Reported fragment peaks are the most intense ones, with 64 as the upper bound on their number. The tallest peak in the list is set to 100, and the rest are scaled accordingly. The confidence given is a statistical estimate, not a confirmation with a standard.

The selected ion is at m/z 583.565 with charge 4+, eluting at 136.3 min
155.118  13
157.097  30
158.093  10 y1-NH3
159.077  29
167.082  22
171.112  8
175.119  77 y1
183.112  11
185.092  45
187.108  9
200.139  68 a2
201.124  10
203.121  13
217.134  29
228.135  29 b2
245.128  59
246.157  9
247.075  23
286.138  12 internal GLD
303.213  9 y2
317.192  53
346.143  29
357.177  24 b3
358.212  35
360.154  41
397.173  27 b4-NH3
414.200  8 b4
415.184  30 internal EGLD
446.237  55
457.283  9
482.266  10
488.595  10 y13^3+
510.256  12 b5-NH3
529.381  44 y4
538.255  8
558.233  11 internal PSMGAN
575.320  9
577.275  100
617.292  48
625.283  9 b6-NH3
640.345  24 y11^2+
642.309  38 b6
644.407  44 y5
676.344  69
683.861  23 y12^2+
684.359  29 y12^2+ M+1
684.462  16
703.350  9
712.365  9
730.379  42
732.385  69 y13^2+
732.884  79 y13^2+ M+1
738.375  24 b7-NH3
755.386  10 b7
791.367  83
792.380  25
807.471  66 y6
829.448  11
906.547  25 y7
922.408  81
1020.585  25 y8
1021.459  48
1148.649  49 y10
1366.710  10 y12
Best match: NIEGLDILPSMGANVYDILKR
Conf.: almost certain, 99%
PTMs: none
Formula: C103H171N27O32S
Bonds covered: 16 of 20
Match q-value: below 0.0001
Species: Ruegeria pomeroyi
Precursor neutral mass: 2330.231 Da
Order taken from the database: N1-I2, L5-D6, G12-A13
Likely interfering peptide: SAVDPFIVMDVMEAAR/3 at m/z 584.29, with b2 159.08, y2 246.16, y3 317.19, y4 446.24, y5 577.28, b6 617.29, y6 676.34, b7 730.38, y7 791.37, b8 829.45, y8 922.41

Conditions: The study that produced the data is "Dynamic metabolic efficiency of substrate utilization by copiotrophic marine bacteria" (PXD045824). The study covers Alteromonas macleodii and Ruegeria pomeroyi DSS-3. enzyme=trypsin. Instrument | Orbitrap Fusion.